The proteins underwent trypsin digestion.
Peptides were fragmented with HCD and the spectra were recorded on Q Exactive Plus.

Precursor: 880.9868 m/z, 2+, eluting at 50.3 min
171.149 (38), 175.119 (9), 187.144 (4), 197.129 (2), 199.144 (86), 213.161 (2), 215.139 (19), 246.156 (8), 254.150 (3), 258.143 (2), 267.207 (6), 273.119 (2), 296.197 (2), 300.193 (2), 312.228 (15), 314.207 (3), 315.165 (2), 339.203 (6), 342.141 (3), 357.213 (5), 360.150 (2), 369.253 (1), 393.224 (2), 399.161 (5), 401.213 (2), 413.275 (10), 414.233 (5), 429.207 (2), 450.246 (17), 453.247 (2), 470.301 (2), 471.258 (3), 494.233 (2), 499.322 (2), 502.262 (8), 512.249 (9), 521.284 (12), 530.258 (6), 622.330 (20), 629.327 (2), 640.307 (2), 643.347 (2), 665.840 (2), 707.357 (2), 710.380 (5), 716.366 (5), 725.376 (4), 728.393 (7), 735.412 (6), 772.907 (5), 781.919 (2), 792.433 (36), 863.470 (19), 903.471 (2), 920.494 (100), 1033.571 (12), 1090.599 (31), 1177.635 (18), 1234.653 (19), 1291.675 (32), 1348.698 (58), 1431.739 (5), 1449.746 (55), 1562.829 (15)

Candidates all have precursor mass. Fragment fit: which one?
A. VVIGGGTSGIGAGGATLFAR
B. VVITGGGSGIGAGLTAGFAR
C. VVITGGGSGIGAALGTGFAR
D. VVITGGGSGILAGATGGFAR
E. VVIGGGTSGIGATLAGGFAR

VVITGGGSGIGAGLTAGFAR, choice B.

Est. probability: 99%
Fragment assignments:
ion	m/z
y1	175.119
y2	246.156
y3	393.224
y4	450.246
y5	521.284
y6	622.330
y7	735.412
y8	792.433
y9	863.470
y10	920.494
y11	1033.571
y12	1090.599
y13	1177.635
y14	1234.653
y15	1291.675
y16	1348.698
y17	1449.746
y17++	725.376
y18	1562.829
y18++	781.919
b2	199.144
b3	312.228
b4	413.275
b5	470.301
b9	728.393
y10-NH3	903.471
y16-H2O++	665.840
y17-H2O	1431.739
y17-H2O++	716.366
y18-H2O++	772.907
b9-H2O	710.380
a2	171.149
int. IT-CO	187.144
int. IT-H2O	197.129
int. VI	213.161
int. IT	215.139
int. SGI	258.143
int. TGGG	273.119
int. VIT-H2O	296.197
int. VIT	314.207
int. GSGI	315.165